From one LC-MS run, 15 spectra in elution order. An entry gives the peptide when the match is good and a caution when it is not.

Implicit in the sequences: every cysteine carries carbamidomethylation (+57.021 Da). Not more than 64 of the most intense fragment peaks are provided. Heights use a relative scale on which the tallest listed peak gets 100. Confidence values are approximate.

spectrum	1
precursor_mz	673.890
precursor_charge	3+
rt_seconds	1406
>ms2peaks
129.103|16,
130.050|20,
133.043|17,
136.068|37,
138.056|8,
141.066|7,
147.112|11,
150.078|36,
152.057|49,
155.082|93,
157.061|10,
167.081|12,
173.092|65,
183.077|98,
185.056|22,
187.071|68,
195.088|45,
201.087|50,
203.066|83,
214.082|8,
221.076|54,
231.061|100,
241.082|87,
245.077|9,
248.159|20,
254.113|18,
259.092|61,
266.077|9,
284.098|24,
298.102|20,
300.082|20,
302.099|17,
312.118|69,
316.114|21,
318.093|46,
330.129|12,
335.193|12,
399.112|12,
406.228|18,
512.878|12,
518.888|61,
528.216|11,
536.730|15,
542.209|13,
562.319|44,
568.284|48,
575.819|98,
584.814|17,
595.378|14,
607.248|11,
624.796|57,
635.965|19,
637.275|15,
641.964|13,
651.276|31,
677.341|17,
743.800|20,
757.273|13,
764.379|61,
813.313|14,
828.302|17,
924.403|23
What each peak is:
m/z 173.092: a2
m/z 183.077: b2-H2O
m/z 201.087: b2
m/z 203.066: y2-H2O
m/z 221.076: y2
m/z 298.102: int. EEG-H2O
m/z 302.099: int. GED
m/z 312.118: b3-H2O
m/z 316.114: int. EEG
m/z 318.093: y3-H2O
m/z 330.129: b3
Sequences that fit:
1) EAEEGEDDRDS[Phospho]ANGEDDS, probability 50%
2) EAEEGEDDRDSANGEDDS[Phospho], probability 10%
3) another sequence or form, probability 40%
Observed mass: 2018.648 Da

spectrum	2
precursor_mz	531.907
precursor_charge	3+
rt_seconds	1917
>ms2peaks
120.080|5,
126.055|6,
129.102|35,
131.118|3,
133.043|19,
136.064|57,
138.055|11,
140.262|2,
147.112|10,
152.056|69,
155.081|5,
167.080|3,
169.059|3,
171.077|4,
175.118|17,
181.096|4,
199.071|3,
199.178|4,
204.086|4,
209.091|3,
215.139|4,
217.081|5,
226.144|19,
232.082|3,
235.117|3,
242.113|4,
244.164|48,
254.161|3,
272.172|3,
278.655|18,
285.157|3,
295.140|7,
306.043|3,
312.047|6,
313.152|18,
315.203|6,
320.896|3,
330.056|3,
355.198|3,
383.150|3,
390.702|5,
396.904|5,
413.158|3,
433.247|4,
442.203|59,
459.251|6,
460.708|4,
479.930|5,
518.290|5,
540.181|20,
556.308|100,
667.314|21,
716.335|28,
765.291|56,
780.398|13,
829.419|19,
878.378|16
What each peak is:
m/z 129.102: y1-H2O
m/z 133.043: immonium C(cam)
m/z 147.112: y1
m/z 155.081: int. PG
m/z 242.113: int. PGS
m/z 244.164: y2
m/z 278.655: y6++
m/z 313.152: int. PGSA
m/z 315.203: y3
m/z 383.150: b6++
m/z 390.702: b7-H3PO4++
m/z 442.203: b4-H3PO4
m/z 459.251: y5
m/z 540.181: b4
m/z 556.308: y6
m/z 667.314: b6-H3PO4
m/z 716.335: y7
m/z 765.291: b6
m/z 780.398: b7-H3PO4
m/z 829.419: y8
m/z 878.378: b7
Sequences that fit:
1) RSS[Phospho]EPQLCPGSAPK, probability 50%
2) RS[Phospho]SEPQLCPGSAPK, probability 45%
Protein match: SH2 domain-containing protein 3C (SH2D3C, Q8N5H7); Observed mass: 1592.699 Da

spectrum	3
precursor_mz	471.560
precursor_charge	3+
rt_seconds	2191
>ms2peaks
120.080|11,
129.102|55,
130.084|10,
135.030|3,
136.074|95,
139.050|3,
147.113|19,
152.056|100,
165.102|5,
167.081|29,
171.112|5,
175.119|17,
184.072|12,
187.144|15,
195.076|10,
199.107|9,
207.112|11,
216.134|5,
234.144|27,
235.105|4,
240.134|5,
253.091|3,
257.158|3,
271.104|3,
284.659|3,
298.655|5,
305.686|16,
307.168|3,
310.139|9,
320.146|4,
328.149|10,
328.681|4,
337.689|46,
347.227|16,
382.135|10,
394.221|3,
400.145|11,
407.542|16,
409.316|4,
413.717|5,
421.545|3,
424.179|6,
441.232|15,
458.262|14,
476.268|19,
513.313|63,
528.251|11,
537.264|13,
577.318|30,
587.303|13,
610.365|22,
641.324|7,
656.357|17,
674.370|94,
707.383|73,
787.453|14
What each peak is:
m/z 129.102: y1-H2O
m/z 130.084: y1-NH3
m/z 147.113: y1
m/z 184.072: b2-H3PO4
m/z 216.134: y2-H2O
m/z 234.144: y2
m/z 271.104: b3-H3PO4
m/z 310.139: int. PTE-H2O
m/z 328.149: int. PTE
m/z 328.681: y6-H2O++
m/z 337.689: y6++
m/z 347.227: y3
m/z 400.145: b4-H3PO4
m/z 441.232: int. LPTE
m/z 458.262: y4-H2O
m/z 476.268: y4
m/z 577.318: y5
m/z 641.324: b6-H3PO4
m/z 656.357: y6-H2O
m/z 674.370: y6
m/z 787.453: y7
Sequences that fit:
1) NS[Phospho]SEKLPTELSK, probability 85%
2) NSS[Phospho]EKLPTELSK, probability 10%
PTMs: phosphorylation on S2; Formula: C56H98N15O25P; Protein match: Coilin (COIL, P38432); Observed mass: 1411.658 Da

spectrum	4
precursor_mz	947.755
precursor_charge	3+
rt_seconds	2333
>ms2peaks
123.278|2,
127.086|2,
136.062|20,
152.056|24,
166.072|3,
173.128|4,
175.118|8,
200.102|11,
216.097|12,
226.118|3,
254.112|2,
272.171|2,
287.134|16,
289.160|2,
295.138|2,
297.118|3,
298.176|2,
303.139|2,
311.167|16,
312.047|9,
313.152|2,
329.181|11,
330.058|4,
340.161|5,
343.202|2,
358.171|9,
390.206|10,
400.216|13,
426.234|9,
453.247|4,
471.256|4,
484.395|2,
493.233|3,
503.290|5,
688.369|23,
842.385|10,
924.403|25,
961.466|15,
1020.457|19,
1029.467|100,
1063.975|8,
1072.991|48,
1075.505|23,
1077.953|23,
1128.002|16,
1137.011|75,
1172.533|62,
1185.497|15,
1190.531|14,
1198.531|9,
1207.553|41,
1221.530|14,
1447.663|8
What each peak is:
m/z 173.128: a2
m/z 175.118: y1
m/z 200.102: int. QA
m/z 216.097: int. SQ
m/z 287.134: int. SQA
m/z 289.160: y2
m/z 298.176: int. SPL
m/z 311.167: b3-H2O
m/z 329.181: b3
m/z 358.171: int. SQAA
m/z 390.206: y3
m/z 400.216: b4
m/z 453.247: b5-H2O
m/z 471.256: b5
m/z 503.290: y4
m/z 688.369: y6
m/z 924.403: y17-H3PO4++
m/z 961.466: y9
m/z 1029.467: y19-H3PO4++
m/z 1072.991: y20-H3PO4++
m/z 1075.505: y10
m/z 1137.011: y22-H3PO4++
m/z 1190.531: y11
m/z 1447.663: y13
Sequences that fit:
1) LSQAAGASPLS[Phospho]ESDKEDNGSEGQLTNR, probability 60%
2) LSQAAGASPLSES[Phospho]DKEDNGSEGQLTNR, probability 40%
Protein match: Kinesin-like protein KIF26B (KIF26B, Q2KJY2); Observed mass: 2840.243 Da

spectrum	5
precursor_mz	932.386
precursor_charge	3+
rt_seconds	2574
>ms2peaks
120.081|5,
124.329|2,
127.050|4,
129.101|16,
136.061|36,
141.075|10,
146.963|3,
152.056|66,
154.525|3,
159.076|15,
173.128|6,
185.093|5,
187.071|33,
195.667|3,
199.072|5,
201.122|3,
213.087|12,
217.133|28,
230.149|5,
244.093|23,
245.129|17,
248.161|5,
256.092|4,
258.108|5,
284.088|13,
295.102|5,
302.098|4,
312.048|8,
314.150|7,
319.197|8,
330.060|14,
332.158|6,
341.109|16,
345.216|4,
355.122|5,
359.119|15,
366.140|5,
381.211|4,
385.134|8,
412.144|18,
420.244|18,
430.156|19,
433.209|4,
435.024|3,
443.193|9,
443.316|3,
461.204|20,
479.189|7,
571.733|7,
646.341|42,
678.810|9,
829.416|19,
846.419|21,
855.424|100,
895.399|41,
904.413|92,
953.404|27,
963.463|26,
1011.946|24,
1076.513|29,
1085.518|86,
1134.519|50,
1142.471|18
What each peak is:
m/z 120.081: immonium F
m/z 129.101: y1-H2O
m/z 159.076: a2
m/z 187.071: b2
m/z 230.149: y2-H2O
m/z 244.093: b3
m/z 248.161: y2
m/z 284.088: int. EGD-H2O
m/z 302.098: int. EGD
m/z 314.150: int. PFS-H2O
m/z 319.197: y3
m/z 332.158: int. PFS
m/z 341.109: b4-H2O
m/z 359.119: b4
m/z 412.144: b5-H2O
m/z 420.244: y4
m/z 430.156: b5
m/z 461.204: int. PFSE
m/z 646.341: y6
m/z 904.413: y17-H3PO4++
m/z 953.404: y17++
m/z 1134.519: y21-H3PO4++
Sequences that fit:
1) GEGDAPFSEPGTTSTQRPS[Phospho]S[Phospho]PETATK, probability 20%
2) GEGDAPFSEPGTTS[Phospho]TQRPSS[Phospho]PETATK, probability 20%
3) GEGDAPFSEPGTT[Phospho]STQRPSS[Phospho]PETATK, probability 10%
4) GEGDAPFSEPGT[Phospho]TSTQRPSS[Phospho]PETATK, probability 10%
5) another sequence or form, probability 40%
Observed mass: 2794.136 Da

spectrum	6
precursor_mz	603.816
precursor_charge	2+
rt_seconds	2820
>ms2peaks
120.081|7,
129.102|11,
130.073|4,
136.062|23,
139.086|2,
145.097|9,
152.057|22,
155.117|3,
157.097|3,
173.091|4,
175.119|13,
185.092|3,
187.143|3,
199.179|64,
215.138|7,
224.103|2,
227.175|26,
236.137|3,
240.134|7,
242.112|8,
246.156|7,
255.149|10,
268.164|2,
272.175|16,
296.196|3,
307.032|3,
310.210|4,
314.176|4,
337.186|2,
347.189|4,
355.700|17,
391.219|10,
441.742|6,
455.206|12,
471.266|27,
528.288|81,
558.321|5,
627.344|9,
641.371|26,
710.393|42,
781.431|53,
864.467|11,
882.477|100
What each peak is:
m/z 145.097: int. TA-CO
m/z 173.091: int. TA
m/z 175.119: y1
m/z 187.143: int. LT-CO
m/z 199.179: a2
m/z 215.138: int. LT
m/z 227.175: b2
m/z 246.156: y2
m/z 268.164: int. LGP
m/z 310.210: b3-H2O
m/z 355.700: y7-H3PO4++
m/z 391.219: y8-H3PO4++
m/z 441.742: y9-H3PO4++
m/z 471.266: y4
m/z 528.288: y5
m/z 641.371: y6
m/z 710.393: y7-H3PO4
m/z 781.431: y8-H3PO4
m/z 882.477: y9-H3PO4
Sequences that fit:
1) LLTAS[Phospho]LGPQAR, probability 99%
PTMs: phosphorylation on S5; Formula: C49H88N15O18P; Protein match: Iron-sulfur cluster assembly 2 homolog, mitochondrial (ISCA2, Q86U28); Observed mass: 1205.617 Da

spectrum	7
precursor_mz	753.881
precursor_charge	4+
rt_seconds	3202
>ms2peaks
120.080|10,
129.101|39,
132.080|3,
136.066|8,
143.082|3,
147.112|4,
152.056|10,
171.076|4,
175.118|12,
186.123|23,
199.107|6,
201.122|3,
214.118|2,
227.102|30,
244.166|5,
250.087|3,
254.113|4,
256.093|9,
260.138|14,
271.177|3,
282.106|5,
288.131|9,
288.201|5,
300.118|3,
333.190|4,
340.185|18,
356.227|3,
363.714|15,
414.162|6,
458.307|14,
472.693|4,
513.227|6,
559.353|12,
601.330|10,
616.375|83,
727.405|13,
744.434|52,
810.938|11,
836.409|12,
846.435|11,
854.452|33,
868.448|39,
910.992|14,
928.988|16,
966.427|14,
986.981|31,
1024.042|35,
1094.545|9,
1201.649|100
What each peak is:
m/z 120.080: immonium F
m/z 171.076: b2-H3PO4
m/z 175.118: y1
m/z 186.123: int. GK
m/z 199.107: int. PE-CO
m/z 201.122: int. LS
m/z 214.118: int. NV
m/z 227.102: int. PE
m/z 271.177: y2-NH3
m/z 288.201: y2
m/z 300.118: b3-H3PO4
m/z 333.190: int. FGK
m/z 340.185: int. LPE
m/z 356.227: int. NKL
m/z 363.714: y7-H2O++
m/z 414.162: b4-H3PO4
m/z 458.307: y4
m/z 513.227: b5-H3PO4
m/z 559.353: y5
m/z 601.330: y12++
m/z 616.375: y6
m/z 727.405: y7-NH3
m/z 744.434: y7
m/z 810.938: y16++
m/z 854.452: y17++
m/z 868.448: b8-H3PO4
m/z 910.992: y18++
m/z 966.427: b8
m/z 1024.042: y20++
m/z 1094.545: b10-H3PO4
m/z 1201.649: y12
Sequences that fit:
1) S[Phospho]TENVNKLPELSSFGKPSSSVQGTGLIR, probability 65%
2) ST[Phospho]ENVNKLPELSSFGKPSSSVQGTGLIR, probability 35%
Protein match: Rho GTPase-activating protein 12 (ARHGAP12, Q8IWW6); Observed mass: 3011.495 Da

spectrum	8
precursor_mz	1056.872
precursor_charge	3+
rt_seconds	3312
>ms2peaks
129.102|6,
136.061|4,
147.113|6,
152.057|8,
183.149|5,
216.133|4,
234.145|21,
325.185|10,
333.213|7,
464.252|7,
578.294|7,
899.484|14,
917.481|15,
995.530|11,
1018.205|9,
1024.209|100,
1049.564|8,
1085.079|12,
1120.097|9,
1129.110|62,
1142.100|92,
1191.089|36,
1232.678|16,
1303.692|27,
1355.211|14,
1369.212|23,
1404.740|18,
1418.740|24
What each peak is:
m/z 129.102: y1-H2O
m/z 147.113: y1
m/z 216.133: y2-H2O
m/z 234.145: y2
m/z 325.185: int. PQV
m/z 333.213: y3
m/z 464.252: y4
m/z 578.294: y5
m/z 917.481: y17++
m/z 995.530: y18++
m/z 1024.209: precursor-H3PO4+++
m/z 1049.564: b19-H3PO4++
m/z 1085.079: b20-H3PO4++
m/z 1120.097: y21-H2O++
m/z 1129.110: y21++
m/z 1142.100: b21-H3PO4++
m/z 1191.089: b21++
Sequences that fit:
1) LFDQQLS[Phospho]PGLRPRPQVPGEANPINMVSK, probability 90%
PTMs: phosphorylation on S7; Formula: C136H223N40O43PS; Protein match: Phosphatidylinositol 3,4,5-trisphosphate 5-phosphatase 1 (INPP5D, Q92835); Observed mass: 3167.594 Da

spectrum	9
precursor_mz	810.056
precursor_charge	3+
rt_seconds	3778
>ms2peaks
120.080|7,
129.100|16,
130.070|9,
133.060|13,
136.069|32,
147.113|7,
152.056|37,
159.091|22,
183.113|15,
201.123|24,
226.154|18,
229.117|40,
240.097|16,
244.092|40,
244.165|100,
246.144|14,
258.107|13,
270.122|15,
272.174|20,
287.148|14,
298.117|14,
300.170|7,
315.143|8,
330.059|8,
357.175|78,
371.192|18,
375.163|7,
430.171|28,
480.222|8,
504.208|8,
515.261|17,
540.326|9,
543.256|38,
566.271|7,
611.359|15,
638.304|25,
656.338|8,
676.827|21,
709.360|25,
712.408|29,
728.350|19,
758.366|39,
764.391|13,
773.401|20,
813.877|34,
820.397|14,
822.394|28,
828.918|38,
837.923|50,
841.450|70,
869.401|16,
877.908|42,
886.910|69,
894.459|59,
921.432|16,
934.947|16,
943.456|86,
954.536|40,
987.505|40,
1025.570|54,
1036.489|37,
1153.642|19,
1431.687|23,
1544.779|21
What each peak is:
m/z 129.100: y1-H2O
m/z 147.113: y1
m/z 159.091: immonium W
m/z 201.123: a2
m/z 226.154: y2-H2O
m/z 229.117: b2
m/z 240.097: int. EQ-H2O
m/z 244.092: int. DQ
m/z 244.165: y2
m/z 258.107: int. EQ
m/z 272.174: int. WL-CO
m/z 287.148: int. QW-CO
m/z 300.170: int. WL
m/z 315.143: int. QW
m/z 357.175: b3
m/z 371.192: int. LEQ
m/z 430.171: int. DQW
m/z 515.261: a4
m/z 540.326: y5-H3PO4
m/z 543.256: b4
m/z 611.359: y6-H3PO4
m/z 638.304: y5
m/z 656.338: b5
m/z 676.827: y12++
m/z 712.408: y7-H3PO4
m/z 758.366: y13++
m/z 773.401: y14-H3PO4++
m/z 813.877: y14-NH3++
m/z 822.394: y14++
m/z 837.923: y15-H3PO4++
m/z 841.450: y8-H3PO4
m/z 877.908: y15-H2O++
m/z 886.910: y15++
m/z 894.459: y16-H3PO4++
m/z 934.947: y16-NH3++
m/z 943.456: y16++
m/z 954.536: y9-H3PO4
m/z 987.505: y17-H3PO4++
m/z 1025.570: y10-H3PO4
m/z 1036.489: y17++
m/z 1153.642: y11-H3PO4
Sequences that fit:
1) IDQWLEQYTQAIETAGRT[Phospho]PK, probability 99%
PTMs: phosphorylation on T18; Formula: C104H163N28O37P; Protein match: Lymphocyte-specific protein 1 (LSP1, P33241); Observed mass: 2427.146 Da

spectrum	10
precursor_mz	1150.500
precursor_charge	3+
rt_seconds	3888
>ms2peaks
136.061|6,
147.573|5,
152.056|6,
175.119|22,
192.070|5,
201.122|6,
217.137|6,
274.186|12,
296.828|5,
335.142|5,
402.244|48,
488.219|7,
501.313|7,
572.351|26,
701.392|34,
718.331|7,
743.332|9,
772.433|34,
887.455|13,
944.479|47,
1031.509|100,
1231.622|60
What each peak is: -
Sequences that fit: not identified
Observed mass: 3448.478 Da

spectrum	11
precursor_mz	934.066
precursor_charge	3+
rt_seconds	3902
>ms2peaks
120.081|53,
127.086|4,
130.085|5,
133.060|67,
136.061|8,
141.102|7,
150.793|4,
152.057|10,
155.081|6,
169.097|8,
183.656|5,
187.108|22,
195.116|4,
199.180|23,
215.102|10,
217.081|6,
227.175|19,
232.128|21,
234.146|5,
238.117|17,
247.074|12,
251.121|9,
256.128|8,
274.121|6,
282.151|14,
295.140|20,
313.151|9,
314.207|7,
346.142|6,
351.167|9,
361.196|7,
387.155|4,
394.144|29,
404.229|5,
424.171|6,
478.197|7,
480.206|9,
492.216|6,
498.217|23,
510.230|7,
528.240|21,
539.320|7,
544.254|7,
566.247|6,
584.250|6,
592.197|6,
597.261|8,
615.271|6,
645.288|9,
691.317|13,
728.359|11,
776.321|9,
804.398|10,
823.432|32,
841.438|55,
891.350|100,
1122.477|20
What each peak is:
m/z 120.081: immonium F
m/z 133.060: y1
m/z 199.180: a2
m/z 215.102: y2-NH3
m/z 227.175: b2
m/z 232.128: y2
m/z 238.117: int. SPA-H2O
m/z 256.128: int. SPA
m/z 313.151: int. SPAG
m/z 314.207: b3
m/z 346.142: int. MDV
m/z 394.144: int. FMD
m/z 478.197: y4
m/z 498.217: int. PPSSE
m/z 539.320: b6
m/z 584.250: int. PASPAC
m/z 645.288: int. PPSSEF
m/z 823.432: b10-H2O
m/z 841.438: b10
m/z 1122.477: y10
Sequences that fit:
1) LLSPAGSSGAPASPACSS[Phospho]PPSSEFMDVN, probability 45%
2) LLSPAGSSGAPAS[Phospho]PACSSPPSSEFMDVN, probability 30%
3) LLSPAGSSGAPASPACS[Phospho]SPPSSEFMDVN, probability 10%
Protein match: Ubiquitin carboxyl-terminal hydrolase 11 (USP11, P51784); Observed mass: 2799.176 Da

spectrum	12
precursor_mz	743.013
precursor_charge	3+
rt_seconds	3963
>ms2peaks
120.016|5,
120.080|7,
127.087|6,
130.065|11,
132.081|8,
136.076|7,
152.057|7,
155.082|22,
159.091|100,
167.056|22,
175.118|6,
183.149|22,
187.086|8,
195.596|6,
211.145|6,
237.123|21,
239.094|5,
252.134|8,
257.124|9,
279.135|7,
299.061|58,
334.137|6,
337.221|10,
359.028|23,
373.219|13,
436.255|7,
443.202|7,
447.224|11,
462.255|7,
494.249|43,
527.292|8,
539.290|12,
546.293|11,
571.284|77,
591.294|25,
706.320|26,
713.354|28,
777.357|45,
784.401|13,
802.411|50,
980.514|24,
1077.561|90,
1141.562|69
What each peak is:
m/z 127.087: int. PG-CO
m/z 136.076: immonium Y
m/z 155.082: int. PG
m/z 159.091: immonium W
m/z 175.118: y1
m/z 183.149: int. PL-CO
m/z 211.145: int. PL
m/z 252.134: int. PGP
m/z 257.124: int. GQA
m/z 334.137: b3-H3PO4
m/z 373.219: y3
m/z 436.255: int. PGPLA
m/z 443.202: int. GQAW
m/z 447.224: b4-H3PO4
m/z 494.249: y9++
m/z 527.292: y5-CH4SO
m/z 539.290: y11-CH4SO++
m/z 546.293: b5-H3PO4
m/z 571.284: y11++
m/z 591.294: y5
m/z 706.320: y6
m/z 713.354: y7-CH4SO
m/z 777.357: y7
m/z 802.411: b8-H3PO4
m/z 980.514: y10-CH4SO
m/z 1077.561: y11-CH4SO
m/z 1141.562: y11
Sequences that fit:
1) T[Phospho]YSLVGQAWPGPLADM[Oxidation]APTR, probability 60%
2) TYS[Phospho]LVGQAWPGPLADM[Oxidation]APTR, probability 40%
Protein match: Linker for activation of T-cells family member 2 (LAT2, Q9GZY6); Observed mass: 2226.017 Da

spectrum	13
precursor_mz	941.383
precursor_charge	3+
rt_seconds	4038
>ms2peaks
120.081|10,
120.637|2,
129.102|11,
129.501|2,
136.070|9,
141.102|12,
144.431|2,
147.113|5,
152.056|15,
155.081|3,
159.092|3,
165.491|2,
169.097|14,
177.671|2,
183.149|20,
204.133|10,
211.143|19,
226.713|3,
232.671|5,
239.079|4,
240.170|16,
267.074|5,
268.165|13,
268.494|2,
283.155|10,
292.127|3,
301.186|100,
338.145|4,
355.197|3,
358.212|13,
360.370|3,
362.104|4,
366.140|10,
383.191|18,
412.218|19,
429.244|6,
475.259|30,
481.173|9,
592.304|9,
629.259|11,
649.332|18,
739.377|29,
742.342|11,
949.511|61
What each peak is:
m/z 120.081: immonium F
m/z 129.102: y1-H2O
m/z 147.113: y1
m/z 155.081: int. PG
m/z 169.097: b2-H3PO4
m/z 183.149: int. PL-CO
m/z 204.133: y2
m/z 211.143: int. PL
m/z 239.079: a2
m/z 267.074: b2
m/z 268.165: b3-H3PO4
m/z 292.127: int. YQ
m/z 301.186: y3
m/z 338.145: a3
m/z 358.212: int. PLF
m/z 362.104: int. DMD
m/z 366.140: b3
m/z 383.191: b4-H3PO4
m/z 412.218: y4-NH3
m/z 429.244: y4
m/z 475.259: y8++
m/z 481.173: b4
m/z 592.304: y5
m/z 629.259: b6-H3PO4
m/z 649.332: int. PLFYQ
m/z 739.377: y6
m/z 742.342: b7-H3PO4
m/z 949.511: y8
Sequences that fit:
1) S[Phospho]VVDMDLDDTDDGDDNAPLFYQPGK, probability 99%
PTMs: phosphorylation on S1; Formula: C116H173N28O50PS; Protein match: E3 ubiquitin-protein ligase UBR5 (UBR5, O95071); Observed mass: 2821.127 Da

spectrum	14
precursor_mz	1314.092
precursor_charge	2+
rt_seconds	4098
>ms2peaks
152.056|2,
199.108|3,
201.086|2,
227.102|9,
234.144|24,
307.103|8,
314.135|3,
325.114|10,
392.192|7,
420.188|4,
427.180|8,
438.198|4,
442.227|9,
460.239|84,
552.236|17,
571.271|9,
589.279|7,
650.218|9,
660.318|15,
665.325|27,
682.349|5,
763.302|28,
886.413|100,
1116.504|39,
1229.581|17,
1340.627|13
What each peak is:
m/z 199.108: int. EP-CO
m/z 201.086: int. EA
m/z 227.102: int. EP
m/z 234.144: y2
m/z 314.135: int. PES
m/z 427.180: int. EPEA
m/z 442.227: y4-H2O
m/z 460.239: y4
m/z 571.271: y5-H2O
m/z 589.279: y5
m/z 650.218: b6-NH3
m/z 660.318: y6
m/z 682.349: b7-H3PO4
m/z 763.302: b7-NH3
m/z 886.413: y8
m/z 1116.504: y10
m/z 1229.581: y11
m/z 1340.627: y12-NH3
Sequences that fit:
1) QGSS[Phospho]LNLFEDVQITEPEAEPESK, probability 50%
2) QGS[Phospho]SLNLFEDVQITEPEAEPESK, probability 40%
Protein match: Rab11 family-interacting protein 1 (RAB11FIP1, Q6WKZ4); Observed mass: 2626.169 Da

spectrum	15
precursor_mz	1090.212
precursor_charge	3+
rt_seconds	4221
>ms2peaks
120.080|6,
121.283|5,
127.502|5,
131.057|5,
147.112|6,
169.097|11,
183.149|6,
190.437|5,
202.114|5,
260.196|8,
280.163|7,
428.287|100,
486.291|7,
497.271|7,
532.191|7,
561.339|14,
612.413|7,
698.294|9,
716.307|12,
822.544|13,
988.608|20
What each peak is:
m/z 147.112: y1
m/z 169.097: int. AP
m/z 260.196: y2
m/z 428.287: y4
m/z 497.271: int. PLSQA
m/z 532.191: b5
m/z 612.413: y6
m/z 698.294: b7-H2O
m/z 716.307: b7
m/z 822.544: y8
m/z 988.608: y10-H3PO4
Sequences that fit:
1) SEAEDLAEPLSSTEGVAPLSQAPS[Phospho]PLAIPAIK, probability 85%
2) another sequence or form, probability 15%
PTMs: phosphorylation on S24; Formula: C140H231N34O53P; Protein match: Nuclear factor related to kappa-B-binding protein (NFRKB, Q6P4R8); Observed mass: 3267.614 Da

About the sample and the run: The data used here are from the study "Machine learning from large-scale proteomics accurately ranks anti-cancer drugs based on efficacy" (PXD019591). Species sampled: Homo sapiens. Proteomic and phosphoproteomic profiling of a panel of AML, esophageal and hepatocellular carcinoma cell lines, each grown in three independent cultures, to train a machine learning model that ranks anti-cancer drugs by efficacy. Runs are basal profiles without drug treatment. Sample conditions: material: cancer cell line. Proteolysis was carried out with trypsin. These spectra were measured on Q Exactive Plus.